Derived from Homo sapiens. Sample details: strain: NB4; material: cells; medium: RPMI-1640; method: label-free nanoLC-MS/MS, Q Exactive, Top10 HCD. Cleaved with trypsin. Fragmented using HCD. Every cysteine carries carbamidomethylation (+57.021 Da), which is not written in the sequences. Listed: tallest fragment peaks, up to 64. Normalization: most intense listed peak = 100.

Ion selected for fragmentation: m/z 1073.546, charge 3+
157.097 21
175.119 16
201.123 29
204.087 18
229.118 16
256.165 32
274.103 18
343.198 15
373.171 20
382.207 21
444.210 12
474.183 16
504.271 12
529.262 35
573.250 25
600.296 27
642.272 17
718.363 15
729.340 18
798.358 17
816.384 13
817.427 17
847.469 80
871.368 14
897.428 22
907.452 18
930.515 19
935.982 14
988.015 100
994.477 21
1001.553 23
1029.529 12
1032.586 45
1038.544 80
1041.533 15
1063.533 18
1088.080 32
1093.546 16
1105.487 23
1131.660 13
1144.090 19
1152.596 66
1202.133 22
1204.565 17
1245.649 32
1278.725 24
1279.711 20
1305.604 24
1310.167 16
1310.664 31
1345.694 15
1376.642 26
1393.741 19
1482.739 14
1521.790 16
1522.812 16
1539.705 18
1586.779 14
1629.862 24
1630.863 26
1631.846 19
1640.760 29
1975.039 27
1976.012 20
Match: (+43.01)-IVSGEAESVEVTPENLQDFVGKPVFTVER
Posterior probability: 0.99
Modifications: carbamylation on the N-terminus
Chemical formula: C142H224N36O49
Calculated monoisotopic mass: 3217.6143 Da
Measured neutral mass: 3217.616 Da
Residues whose order the peaks leave open: G4-E5, P13-L16, G21-K22, P23-F25, T26-E28
Ions assigned:
157.097  b1
175.119  y1
201.123  int. VT
229.118  int. VE
256.165  b2
274.103  int. SGE
343.198  b3
373.171  int. VSGE
382.207  b4-H2O
504.271  y4
529.262  b5
600.296  b6
729.340  b7
798.358  b8-H2O
816.384  b8
847.469  y7
897.428  b9-H2O
988.015  y17^2+
1029.529  y18-H2O^2+
1032.586  y9
1038.544  y18^2+
1088.080  y19^2+
1131.660  y10
1144.090  y20-NH3^2+
1152.596  y20^2+
1202.133  y21^2+
1245.649  y22^2+
1278.725  y11
1310.167  y23^2+
1310.664  y23^2+ 13C
1345.694  y24^2+
1393.741  y12
1521.790  y13
1975.039  y17